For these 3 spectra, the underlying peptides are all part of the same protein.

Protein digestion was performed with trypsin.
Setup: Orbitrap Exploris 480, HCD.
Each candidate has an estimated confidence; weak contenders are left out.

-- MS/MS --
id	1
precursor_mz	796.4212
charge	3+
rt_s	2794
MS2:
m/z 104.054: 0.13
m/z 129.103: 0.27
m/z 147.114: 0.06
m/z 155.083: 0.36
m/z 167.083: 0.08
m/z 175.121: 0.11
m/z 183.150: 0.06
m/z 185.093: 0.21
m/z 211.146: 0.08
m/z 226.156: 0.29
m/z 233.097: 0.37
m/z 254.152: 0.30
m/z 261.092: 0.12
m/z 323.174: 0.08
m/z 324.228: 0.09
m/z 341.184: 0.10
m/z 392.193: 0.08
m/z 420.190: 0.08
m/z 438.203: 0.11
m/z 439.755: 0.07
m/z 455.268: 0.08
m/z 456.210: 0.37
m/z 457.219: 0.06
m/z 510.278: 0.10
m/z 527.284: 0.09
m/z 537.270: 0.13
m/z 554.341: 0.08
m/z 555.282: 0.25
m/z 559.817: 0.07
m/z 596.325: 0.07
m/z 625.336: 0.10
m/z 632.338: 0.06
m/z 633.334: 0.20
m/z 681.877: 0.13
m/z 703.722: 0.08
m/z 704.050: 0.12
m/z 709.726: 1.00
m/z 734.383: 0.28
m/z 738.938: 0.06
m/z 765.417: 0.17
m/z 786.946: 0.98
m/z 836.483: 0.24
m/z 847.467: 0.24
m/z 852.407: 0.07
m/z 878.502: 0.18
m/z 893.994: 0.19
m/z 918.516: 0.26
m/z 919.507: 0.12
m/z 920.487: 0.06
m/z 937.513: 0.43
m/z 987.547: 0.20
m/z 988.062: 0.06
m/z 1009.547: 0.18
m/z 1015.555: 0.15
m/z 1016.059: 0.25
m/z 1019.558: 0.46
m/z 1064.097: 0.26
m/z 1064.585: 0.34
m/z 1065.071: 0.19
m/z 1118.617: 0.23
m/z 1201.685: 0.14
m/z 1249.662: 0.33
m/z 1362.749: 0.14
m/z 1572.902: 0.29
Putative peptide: EMPGVSDVPIIMVTALTSKQDR (prob. 0.99)
Assignments: 104.054 Imm-M, 155.083 internal PG, 175.121 y1, 183.150 internal PI-CO, 211.146 internal PI, 233.097 a2, 254.152 internal PGV, 261.092 b2, 324.228 internal PII, 341.184 internal PGVS, 455.268 internal PIIM, 456.210 internal PGVSD, 510.278 y9^2, 554.341 internal PIIMV, 555.282 internal PGVSDV, 559.817 y10^2, 625.336 y11^2, 633.334 y5, 681.877 y12^2, 709.726 y20^3, 734.383 y6, 786.946 y14^2, 836.483 y15^2, 847.467 y7, 893.994 y16^2, 918.516 y8, 937.513 y17^2, 1015.555 y19^2, 1016.059 y19^2 13C, 1019.558 y9, 1064.097 y20^2, 1118.617 y10, 1249.662 y11, 1362.749 y12, 1572.902 y14

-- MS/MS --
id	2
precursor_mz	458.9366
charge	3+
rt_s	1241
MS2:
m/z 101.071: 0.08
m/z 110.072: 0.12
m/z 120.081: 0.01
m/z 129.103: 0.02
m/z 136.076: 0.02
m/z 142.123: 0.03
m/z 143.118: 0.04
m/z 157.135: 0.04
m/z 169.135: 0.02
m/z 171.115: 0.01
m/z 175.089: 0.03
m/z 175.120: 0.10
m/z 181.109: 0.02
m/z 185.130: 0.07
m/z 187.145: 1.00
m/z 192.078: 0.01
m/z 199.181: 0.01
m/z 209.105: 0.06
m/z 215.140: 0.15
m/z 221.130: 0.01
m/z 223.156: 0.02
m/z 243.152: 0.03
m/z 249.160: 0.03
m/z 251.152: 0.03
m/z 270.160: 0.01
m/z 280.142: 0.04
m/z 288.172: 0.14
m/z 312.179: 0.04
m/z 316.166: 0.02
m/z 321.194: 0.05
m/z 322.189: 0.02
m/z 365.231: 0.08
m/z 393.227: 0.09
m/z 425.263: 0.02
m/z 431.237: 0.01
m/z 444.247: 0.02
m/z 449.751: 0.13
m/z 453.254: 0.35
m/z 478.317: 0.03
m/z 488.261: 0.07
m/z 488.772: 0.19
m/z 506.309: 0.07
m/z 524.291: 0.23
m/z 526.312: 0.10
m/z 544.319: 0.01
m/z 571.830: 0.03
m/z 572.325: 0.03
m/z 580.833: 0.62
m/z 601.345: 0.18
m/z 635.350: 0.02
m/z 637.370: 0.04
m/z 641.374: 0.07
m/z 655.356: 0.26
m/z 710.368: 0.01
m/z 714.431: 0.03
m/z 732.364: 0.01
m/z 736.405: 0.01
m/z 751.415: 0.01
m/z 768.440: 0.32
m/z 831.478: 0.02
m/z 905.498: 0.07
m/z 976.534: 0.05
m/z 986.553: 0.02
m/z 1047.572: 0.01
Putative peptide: TILAAHLETIHR (prob. 0.99)
Assignments: 110.072 Imm-H, 157.135 internal LA-CO, 175.120 y1, 181.109 internal AH-CO, 185.130 internal LA, 187.145 a2, 209.105 internal AH, 215.140 b2, 223.156 internal HL-CO, 251.152 internal HL, 280.142 internal AAH, 312.179 y2, 322.189 internal AHL, 393.227 internal LAAH, 425.263 y3, 444.247 y7-H2O^2, 453.254 y7^2, 488.772 y8^2, 524.291 y9^2, 526.312 y4, 571.830 y10-H2O^2, 572.325 y10-NH3^2, 580.833 y10^2, 637.370 y11^2, 655.356 y5, 751.415 y6-NH3, 768.440 y6, 831.478 b8-H2O, 905.498 y7, 976.534 y8, 1047.572 y9

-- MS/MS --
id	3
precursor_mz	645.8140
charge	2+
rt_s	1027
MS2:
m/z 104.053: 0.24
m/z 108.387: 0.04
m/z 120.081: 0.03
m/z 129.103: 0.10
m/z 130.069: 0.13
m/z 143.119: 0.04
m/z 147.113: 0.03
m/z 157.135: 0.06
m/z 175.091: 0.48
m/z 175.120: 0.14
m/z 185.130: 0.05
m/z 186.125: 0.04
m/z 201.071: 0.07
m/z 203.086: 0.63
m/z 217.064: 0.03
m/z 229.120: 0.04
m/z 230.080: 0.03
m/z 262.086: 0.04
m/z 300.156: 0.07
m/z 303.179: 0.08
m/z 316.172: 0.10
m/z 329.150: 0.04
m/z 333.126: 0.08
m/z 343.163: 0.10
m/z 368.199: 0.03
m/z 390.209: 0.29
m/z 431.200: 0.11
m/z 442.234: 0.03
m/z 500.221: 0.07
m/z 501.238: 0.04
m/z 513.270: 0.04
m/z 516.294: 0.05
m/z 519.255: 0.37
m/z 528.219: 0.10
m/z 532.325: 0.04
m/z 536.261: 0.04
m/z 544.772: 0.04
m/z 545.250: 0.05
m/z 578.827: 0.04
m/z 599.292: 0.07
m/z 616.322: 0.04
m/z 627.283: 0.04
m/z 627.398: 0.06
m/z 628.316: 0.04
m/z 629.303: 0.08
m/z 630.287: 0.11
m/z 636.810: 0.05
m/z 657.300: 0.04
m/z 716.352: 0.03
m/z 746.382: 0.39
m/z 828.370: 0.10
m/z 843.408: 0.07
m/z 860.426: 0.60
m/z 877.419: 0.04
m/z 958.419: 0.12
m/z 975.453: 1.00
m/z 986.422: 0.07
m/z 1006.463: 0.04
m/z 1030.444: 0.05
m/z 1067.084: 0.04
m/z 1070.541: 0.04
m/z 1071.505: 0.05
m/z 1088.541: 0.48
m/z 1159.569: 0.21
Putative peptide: MALDNVQESQR (prob. 0.99)
Assignments: 104.053 Imm-M, 157.135 internal AL-CO, 175.091 a2, 175.120 y1, 185.130 internal AL, 203.086 b2, 229.120 internal LD, 230.080 internal DN, 300.156 internal ALD, 303.179 y2, 316.172 b3, 329.150 internal DNV, 343.163 internal LDN, 390.209 y3, 431.200 b4, 442.234 internal LDNV, 519.255 y4, 528.219 b5-NH3, 536.261 y9-NH3^2, 544.772 y9^2, 627.283 b6-NH3, 629.303 y5-H2O, 630.287 y5-NH3, 636.810 prec-H2O^2, 746.382 y6, 860.426 y7, 958.419 y8-NH3, 975.453 y8, 1071.505 y9-NH3, 1088.541 y9, 1159.569 y10

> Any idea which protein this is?
Two-component system response regulator (C3Y92_15415, A0A4P6HS41, Solidesulfovibrio carbinolicus).

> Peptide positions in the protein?
EMPGVSDVPIIMVTALTSKQDR (71-92), MALDNVQESQR (150-160), TILAAHLETIHR (161-172).

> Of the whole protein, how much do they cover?
The peptides cover 45 of the 360 residues, i.e. 12%.